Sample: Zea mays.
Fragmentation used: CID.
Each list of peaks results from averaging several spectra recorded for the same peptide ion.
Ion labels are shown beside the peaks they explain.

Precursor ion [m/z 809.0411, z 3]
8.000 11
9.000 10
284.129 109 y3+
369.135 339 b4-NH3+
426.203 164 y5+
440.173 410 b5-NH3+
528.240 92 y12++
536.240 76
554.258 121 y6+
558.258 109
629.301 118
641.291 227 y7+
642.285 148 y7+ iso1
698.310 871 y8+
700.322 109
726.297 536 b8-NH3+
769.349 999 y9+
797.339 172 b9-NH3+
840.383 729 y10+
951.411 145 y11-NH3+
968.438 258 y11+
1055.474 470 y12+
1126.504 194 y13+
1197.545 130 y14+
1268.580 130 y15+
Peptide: QDAAASQAAGSQAAAASQAAGSQAAAGH
Confidence in the match: very likely, 90%
PTMs: none; Calculated mass: 2424.1014 Da